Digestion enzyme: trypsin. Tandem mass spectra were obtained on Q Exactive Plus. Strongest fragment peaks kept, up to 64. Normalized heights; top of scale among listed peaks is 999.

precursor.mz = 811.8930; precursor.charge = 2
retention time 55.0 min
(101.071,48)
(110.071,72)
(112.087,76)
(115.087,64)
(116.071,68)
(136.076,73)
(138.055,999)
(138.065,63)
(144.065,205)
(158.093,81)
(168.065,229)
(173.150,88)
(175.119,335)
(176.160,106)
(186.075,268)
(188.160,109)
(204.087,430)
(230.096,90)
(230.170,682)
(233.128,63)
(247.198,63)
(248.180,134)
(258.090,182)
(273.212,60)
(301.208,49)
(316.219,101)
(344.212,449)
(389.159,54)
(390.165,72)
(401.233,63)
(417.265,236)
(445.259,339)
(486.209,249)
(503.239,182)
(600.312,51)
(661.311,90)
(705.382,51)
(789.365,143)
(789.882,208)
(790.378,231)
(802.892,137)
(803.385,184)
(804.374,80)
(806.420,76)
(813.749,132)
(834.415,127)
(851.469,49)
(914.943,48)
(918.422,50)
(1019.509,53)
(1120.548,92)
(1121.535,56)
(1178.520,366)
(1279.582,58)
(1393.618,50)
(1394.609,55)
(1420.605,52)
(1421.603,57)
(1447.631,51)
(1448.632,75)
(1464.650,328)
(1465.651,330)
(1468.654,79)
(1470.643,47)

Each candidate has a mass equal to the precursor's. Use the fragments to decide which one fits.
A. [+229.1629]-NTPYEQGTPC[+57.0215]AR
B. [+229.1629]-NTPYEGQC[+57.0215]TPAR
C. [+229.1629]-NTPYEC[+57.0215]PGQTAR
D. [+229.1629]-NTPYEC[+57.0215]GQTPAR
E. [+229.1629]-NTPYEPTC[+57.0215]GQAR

Answer: A ([+229.1629]-NTPYEQGTPC[+57.0215]AR).

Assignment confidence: 99%
Peak assignments:
| m/z | ion |
|---|---|
| 101.071 | imm Q |
| 112.087 | imm R-NH3 |
| 136.076 | imm Y |
| 158.093 | y1-NH3 |
| 175.119 | y1 |
| 230.170 | tag ion |
| 316.219 | a1 |
| 344.212 | b1 |
| 389.159 | y3-NH3 |
| 390.165 | internal-PYE |
| 417.265 | a2 |
| 445.259 | b2 |
| 486.209 | y4-NH3 |
| 503.239 | y4 |
| 661.311 | y6 |
| 705.382 | b4 |
| 789.365 | y7 |
| 802.892 | prec-H2O++ |
| 803.385 | prec-NH3++ |
| 806.420 | a5 |
| 834.415 | b5 |
| 918.422 | y8 |
| 1019.509 | b7 |
| 1120.548 | b8 |
| 1178.520 | y10 |
| 1279.582 | y11 |